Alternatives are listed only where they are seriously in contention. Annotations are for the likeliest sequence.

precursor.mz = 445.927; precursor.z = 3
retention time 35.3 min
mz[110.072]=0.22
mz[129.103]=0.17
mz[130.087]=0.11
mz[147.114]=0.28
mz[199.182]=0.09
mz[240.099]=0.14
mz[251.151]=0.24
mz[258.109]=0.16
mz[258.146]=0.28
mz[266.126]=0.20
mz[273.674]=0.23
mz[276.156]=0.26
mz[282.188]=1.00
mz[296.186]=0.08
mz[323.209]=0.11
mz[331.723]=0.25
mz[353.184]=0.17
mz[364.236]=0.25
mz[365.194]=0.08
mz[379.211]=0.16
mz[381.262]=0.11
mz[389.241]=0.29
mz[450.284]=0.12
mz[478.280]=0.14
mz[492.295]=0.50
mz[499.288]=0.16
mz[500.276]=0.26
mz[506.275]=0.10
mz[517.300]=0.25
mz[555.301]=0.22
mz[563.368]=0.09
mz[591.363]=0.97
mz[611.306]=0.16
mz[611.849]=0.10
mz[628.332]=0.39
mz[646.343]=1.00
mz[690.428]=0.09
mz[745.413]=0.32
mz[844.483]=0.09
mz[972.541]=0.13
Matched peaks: imm H = 110.07, y1-H2O = 129.10, y1-NH3 = 130.09, y1 = 147.11, a2 = 199.18, EQ-H2O internal = 240.10, LH internal = 251.15, EQ internal = 258.11, y2-H2O = 258.15, HQ internal = 266.13, y2 = 276.16, b5++ = 296.19, b3 = 364.24, HQV internal = 365.19, LHQ internal = 379.21, y3 = 389.24, LHQV internal = 478.28, b4 = 492.30, y4-H2O = 499.29, y4-NH3 = 500.28, y4 = 517.30, y9++ = 555.30, a5 = 563.37, b5 = 591.36, y10++ = 611.85, y5-H2O = 628.33, y5 = 646.34, b6 = 690.43, y6 = 745.41, y7 = 844.48, y8 = 972.54
Shortlist:
1. LLHQVVEQLQ[Deamidated]K, very high, 99%
PTMs: deamidation on Q10 | Source protein: DNA polymerase beta (POLB, P06746) | Location: 210-220 | Organism: Homo sapiens | Precursor neutral mass: 1334.759 Da

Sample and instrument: Source species: Homo sapiens. Digested with trypsin. Fragmentation was done with HCD.